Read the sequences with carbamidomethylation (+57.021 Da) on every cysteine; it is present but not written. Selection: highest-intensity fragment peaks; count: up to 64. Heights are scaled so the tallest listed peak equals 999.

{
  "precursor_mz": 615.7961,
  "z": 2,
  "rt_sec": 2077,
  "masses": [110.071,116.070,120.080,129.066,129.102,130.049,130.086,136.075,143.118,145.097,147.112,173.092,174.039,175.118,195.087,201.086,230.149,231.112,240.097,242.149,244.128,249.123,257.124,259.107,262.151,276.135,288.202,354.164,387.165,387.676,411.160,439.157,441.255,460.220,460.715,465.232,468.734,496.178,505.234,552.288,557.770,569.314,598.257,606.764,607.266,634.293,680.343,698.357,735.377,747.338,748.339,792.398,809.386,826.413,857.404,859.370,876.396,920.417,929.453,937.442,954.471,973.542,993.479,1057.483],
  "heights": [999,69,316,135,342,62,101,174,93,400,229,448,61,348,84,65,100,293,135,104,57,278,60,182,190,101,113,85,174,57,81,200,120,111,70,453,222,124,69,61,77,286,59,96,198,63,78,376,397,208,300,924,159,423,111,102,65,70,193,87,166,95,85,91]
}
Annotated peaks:
ion	m/z
y1	175.118
y2	288.202
y3	441.255
y4	569.314
y5	698.357
y6	826.413
y7	954.471
y4-NH3	552.288
y5-H2O	680.343
y6-NH3	809.386
y7-NH3	937.442
y7-H2O²⁺	468.734
b2-H2O	259.107
b3-H2O	387.165
a2	249.123
internal-EQH[+15.9949]	411.160
immonium H	110.071
immonium F	120.080
Call: EFQQEQH[+15.9949]LR (prob. 90%)
Calculated mass: 1229.5789 Da | Precursor error: -1.0 ppm | Matched intensity: 37% | Bonds covered: 7 of 8 | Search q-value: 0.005 | Measured neutral mass: 1229.578 Da | Residues whose order the peaks leave open: E1-F2

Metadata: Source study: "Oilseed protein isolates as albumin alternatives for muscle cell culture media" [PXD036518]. Experimental condition: organism: Brassica napus; material: rapeseed protein isolate; extract: alkaline extraction, acid precipitation, soluble at pH 7.2, ultrafiltration 3 kDa. The proteins were cleaved with trypsin. Acquisition: HCD on Orbitrap Exploris 480.